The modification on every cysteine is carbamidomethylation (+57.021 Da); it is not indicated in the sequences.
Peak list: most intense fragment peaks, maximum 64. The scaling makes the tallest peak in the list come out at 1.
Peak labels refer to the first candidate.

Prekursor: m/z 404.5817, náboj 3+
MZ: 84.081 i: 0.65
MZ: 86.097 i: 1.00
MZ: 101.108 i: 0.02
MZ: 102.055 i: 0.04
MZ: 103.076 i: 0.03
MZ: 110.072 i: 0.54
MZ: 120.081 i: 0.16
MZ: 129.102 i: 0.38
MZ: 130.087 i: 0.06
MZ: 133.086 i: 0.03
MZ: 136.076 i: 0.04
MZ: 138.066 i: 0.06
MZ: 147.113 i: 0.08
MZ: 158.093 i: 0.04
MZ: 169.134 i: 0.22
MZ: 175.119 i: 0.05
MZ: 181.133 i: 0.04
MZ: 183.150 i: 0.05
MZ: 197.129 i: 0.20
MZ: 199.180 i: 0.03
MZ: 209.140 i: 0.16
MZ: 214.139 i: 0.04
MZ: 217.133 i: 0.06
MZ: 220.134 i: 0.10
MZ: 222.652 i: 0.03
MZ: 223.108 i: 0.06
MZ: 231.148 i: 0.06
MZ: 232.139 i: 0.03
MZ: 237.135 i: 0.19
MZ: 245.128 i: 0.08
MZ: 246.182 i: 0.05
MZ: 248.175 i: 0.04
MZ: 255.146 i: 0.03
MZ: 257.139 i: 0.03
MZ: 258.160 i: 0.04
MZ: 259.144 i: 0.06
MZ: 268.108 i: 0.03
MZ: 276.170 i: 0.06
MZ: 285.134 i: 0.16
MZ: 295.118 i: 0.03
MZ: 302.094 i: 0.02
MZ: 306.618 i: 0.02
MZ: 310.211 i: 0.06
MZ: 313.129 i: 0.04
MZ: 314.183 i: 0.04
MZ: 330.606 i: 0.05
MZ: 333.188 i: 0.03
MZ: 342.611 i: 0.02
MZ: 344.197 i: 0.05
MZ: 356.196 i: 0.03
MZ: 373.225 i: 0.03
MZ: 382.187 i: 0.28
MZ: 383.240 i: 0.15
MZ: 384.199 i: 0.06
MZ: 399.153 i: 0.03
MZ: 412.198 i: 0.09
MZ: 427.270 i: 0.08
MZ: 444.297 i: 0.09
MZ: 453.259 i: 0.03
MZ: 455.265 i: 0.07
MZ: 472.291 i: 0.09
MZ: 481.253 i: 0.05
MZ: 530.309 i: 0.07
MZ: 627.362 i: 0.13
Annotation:
84.081: imm. K-NH3
86.097: imm. L/I
101.108: a1
110.072: imm. H
120.081: imm. F
129.102: y1-H2O
130.087: y1-NH3
147.113: y1
169.134: int(PV-CO)
197.129: int(PV)
209.140: int(HV-CO)
217.133: int(FP-CO)
237.135: int(HV)
245.128: int(FP)
246.182: y2
248.175: a2
257.139: int(FH-CO)
258.160: b2-H2O
259.144: b2-NH3
276.170: b2
285.134: int(FH)
310.211: int(PVL)
314.183: y5++
344.197: int(FPV)
356.196: b3-NH3
373.225: b3
382.187: int(PFH)
383.240: y3
444.297: a4
455.265: b4-NH3
472.291: b4
481.253: int(PFHV)
530.309: y4
627.362: y5
Hits:
1) KFPVLPFHVK - 99%
Mods: none | Calculated monoisotopic mass: 1210.7226 Da | Precursor mass error: +0.5 ppm | Cleavages seen: 8 of 9 | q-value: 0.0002 | Taxon: Plasmodium falciparum

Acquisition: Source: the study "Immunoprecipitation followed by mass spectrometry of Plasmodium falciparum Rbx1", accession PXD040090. This sample is of Plasmodium falciparum 3D7 origin. Conditions of this sample: genotype: episomal PfRbx1-myc expression; treatment: Myc-Trap immunoprecipitation; extract: anti-Myc immunoprecipitate eluate. Enzymatic digestion was performed using trypsin. Fragment spectra were generated by HCD and measured on Q Exactive HF.